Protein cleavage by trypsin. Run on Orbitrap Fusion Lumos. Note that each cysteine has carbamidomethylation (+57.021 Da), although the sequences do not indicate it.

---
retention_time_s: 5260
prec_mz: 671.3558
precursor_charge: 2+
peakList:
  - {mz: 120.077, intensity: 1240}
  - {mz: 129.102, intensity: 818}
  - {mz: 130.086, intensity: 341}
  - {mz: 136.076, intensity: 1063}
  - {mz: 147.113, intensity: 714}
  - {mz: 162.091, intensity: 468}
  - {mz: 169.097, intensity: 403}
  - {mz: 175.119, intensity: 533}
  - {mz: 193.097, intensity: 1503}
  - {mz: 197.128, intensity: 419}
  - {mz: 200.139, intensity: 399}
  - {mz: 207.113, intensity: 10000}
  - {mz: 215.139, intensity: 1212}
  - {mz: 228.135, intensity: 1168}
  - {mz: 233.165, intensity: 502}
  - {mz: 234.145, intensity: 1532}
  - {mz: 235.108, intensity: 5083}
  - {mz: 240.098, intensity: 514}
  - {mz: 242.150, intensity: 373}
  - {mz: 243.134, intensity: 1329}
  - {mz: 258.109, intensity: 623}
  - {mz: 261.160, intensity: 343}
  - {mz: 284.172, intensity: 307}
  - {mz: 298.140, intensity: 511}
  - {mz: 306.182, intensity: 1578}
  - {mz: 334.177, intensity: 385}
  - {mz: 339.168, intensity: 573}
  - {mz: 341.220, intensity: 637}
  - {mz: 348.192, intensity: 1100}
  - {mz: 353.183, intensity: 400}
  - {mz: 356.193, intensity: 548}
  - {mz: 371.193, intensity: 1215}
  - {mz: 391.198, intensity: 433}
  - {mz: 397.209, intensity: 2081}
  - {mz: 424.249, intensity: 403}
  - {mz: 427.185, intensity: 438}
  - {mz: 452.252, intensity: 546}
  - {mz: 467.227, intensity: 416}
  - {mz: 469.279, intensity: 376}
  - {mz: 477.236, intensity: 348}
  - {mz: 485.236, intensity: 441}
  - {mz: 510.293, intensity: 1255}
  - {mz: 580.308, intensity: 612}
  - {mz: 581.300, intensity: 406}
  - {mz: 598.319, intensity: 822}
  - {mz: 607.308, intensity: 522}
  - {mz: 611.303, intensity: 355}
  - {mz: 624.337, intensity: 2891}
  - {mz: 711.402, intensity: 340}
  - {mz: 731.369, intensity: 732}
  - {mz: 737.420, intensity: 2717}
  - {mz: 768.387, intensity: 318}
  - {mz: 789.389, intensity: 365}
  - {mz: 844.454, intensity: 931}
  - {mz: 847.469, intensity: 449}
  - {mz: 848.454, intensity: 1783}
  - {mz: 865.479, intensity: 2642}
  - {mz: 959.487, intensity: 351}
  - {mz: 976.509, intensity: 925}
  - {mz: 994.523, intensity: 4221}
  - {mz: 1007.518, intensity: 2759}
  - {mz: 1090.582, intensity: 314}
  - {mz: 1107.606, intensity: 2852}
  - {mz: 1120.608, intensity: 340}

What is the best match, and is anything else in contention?
1. SFLEQINLYSK (secure)

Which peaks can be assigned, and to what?
147.113,y1+
234.145,y2+
397.209,y3+
510.293,y4+
624.337,y5+
737.420,y6+
865.479,y7+
994.523,y8+
1107.606,y9+
235.108,b2+
348.192,b3+
477.236,b4+
129.102,y1-H2O+
130.086,y1-NH3+
607.308,y5-NH3+
847.469,y7-H2O+
848.454,y7-NH3+
976.509,y8-H2O+
1090.582,y9-NH3+
207.113,a2+
200.139,IN-CO internal
215.139,LE-CO internal
228.135,IN internal
233.165,FL-CO internal
240.098,EQ-H2O internal
242.150,QI internal
243.134,LE internal
258.109,EQ internal
261.160,FL internal
341.220,INL internal
353.183,LEQ-H2O internal
356.193,QIN internal
371.193,LEQ internal
391.198,NLY internal
469.279,QINL internal
485.236,EQIN internal
136.076,imm Y

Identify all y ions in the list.
y1, y2, y3, y4, y5, y6, y7, y8 and y9.

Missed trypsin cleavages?
None present.

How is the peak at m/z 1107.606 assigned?
The ion y9+ gives the peak at m/z 1107.606; it corresponds to the last 9 residues (LEQINLYSK), charge 1+.